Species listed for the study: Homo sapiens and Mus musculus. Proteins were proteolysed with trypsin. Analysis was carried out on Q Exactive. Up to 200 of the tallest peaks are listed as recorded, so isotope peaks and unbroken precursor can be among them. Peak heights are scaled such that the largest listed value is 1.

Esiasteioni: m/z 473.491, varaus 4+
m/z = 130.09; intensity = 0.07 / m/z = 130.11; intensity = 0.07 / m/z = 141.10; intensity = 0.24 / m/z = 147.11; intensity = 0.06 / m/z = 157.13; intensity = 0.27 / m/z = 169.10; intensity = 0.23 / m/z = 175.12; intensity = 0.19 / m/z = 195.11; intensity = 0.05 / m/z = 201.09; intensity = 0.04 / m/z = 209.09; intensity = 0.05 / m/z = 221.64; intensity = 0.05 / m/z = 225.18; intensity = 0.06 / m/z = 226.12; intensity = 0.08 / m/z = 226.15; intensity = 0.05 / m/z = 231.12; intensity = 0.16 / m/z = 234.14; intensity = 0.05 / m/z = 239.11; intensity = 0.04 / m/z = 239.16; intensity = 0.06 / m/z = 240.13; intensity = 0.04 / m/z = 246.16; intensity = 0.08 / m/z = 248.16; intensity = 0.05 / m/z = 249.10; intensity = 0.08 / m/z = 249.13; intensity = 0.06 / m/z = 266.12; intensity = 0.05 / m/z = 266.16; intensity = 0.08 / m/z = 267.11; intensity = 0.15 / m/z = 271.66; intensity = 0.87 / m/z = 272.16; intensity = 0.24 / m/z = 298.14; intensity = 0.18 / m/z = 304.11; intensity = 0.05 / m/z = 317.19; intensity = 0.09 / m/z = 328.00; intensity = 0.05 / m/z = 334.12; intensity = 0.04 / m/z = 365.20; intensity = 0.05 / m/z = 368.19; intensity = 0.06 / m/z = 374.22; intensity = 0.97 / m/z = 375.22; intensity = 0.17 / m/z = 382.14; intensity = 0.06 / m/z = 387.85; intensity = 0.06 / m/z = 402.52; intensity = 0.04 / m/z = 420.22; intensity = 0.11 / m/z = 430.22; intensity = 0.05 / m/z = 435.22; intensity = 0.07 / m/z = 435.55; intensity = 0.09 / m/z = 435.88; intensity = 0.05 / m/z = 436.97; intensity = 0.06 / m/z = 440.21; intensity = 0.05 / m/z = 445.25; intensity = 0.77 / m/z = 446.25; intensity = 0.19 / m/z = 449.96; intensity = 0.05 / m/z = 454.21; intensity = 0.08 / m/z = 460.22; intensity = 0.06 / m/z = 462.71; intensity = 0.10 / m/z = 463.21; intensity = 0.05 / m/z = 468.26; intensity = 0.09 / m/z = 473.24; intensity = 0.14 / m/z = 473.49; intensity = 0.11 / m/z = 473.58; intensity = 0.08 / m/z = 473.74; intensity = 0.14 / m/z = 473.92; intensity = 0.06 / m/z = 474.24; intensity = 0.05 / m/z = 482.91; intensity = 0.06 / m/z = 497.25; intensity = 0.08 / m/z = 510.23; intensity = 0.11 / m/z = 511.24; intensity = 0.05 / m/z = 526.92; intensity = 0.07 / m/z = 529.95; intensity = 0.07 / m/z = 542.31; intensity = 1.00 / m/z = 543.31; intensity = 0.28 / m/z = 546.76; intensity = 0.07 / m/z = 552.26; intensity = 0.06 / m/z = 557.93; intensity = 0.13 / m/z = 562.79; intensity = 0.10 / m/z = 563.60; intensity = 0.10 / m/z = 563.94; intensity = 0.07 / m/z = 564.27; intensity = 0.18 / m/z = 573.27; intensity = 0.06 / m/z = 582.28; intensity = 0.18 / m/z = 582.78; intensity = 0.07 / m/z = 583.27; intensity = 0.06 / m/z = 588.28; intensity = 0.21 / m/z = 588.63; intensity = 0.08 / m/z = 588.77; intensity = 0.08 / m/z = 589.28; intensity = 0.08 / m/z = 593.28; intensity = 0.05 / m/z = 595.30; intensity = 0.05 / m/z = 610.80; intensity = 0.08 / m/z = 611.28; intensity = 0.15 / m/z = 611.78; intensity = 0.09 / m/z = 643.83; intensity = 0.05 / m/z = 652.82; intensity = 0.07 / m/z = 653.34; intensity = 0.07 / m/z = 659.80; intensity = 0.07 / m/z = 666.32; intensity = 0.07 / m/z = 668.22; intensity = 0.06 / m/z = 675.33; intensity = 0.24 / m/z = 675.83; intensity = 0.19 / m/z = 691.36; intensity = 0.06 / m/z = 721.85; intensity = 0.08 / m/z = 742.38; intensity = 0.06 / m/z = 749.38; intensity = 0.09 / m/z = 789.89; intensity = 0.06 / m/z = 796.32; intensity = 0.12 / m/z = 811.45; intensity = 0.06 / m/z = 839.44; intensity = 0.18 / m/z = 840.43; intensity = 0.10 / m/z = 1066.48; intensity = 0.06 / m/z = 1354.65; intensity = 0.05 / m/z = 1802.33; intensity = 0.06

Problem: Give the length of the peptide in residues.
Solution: 19 residues in total.

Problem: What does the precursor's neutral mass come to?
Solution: M = (m/z − 1.00728) × 4 = 1889.935 Da.

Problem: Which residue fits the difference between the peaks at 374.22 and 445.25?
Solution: The step is 71.03; alanine (A) has residue mass 71.04 and matches it.

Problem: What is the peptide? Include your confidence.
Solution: {"KHEDGGGDKKPAEPAGAAR": "confident"}

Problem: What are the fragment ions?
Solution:
141.10 internal PA-CO
169.10 internal PA
175.12 y1
201.09 internal AE
226.12 internal PAG
226.15 internal KP
239.11 internal HE-CO
246.16 y2
249.10 internal HE-H2O
249.13 b2-NH3
266.16 b2
267.11 internal HE
271.66 y6++
272.16 y6++ 13C
298.14 internal PAE
317.19 y3
368.19 internal PAGAA
374.22 y4
375.22 y4 13C
382.14 internal HED
420.22 y9++
445.25 y5
446.25 y5 13C
454.21 b9-NH3++
462.71 b9++
463.21 b9++ 13C
473.49 p++++
473.74 p++++ 13C
482.91 b14+++
510.23 b4
511.24 b4 13C
542.31 y6
543.31 y6 13C
588.28 y18+++
610.80 b12++
653.34 y7-H2O
666.32 b13-H2O++
675.33 b13++
675.83 b13++ 13C
691.36 y15++
742.38 y8
796.32 b8
839.44 y9

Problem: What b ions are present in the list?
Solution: b2, b4, b8, b9, b12, b13 and b14.